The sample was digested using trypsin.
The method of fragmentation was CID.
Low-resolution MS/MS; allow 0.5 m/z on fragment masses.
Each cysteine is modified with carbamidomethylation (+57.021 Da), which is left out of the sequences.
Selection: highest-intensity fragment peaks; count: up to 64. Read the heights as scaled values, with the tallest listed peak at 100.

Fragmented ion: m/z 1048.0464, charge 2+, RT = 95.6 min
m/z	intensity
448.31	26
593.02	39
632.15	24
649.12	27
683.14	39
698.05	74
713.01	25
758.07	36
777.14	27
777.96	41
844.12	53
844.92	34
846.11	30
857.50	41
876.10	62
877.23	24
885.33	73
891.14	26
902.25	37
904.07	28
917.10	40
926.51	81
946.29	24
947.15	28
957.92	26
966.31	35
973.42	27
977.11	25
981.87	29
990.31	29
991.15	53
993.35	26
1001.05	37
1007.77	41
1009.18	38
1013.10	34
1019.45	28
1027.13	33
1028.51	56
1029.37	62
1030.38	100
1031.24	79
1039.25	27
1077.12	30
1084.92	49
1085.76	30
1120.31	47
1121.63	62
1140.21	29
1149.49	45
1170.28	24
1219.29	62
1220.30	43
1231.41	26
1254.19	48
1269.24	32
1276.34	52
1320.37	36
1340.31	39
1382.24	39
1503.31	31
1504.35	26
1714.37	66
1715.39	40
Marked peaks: 593.02 (y5), 1077.12 (y10), 1219.29 (y12 +AA), 857.50 (y17^2), 876.10 (b8), 947.15 (b9 +A), 777.14 (b7 or y7), 990.31 (y19^2 or a10), 877.23 (b8 M+1), 1220.30 (y12 M+1)
Peptide: DEHPLANVAATAQALLDAFK
Match probability: 0.90
Alternative assignments: none
Modified residues: none
Elemental formula: C93H147N25O30
Theoretical neutral mass: 2094.0746 Da
Precursor mass error: +1.8 ppm
Matched intensity: 15%
Bonds covered: 5 of 19
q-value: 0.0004
Precursor neutral mass: 2094.078 Da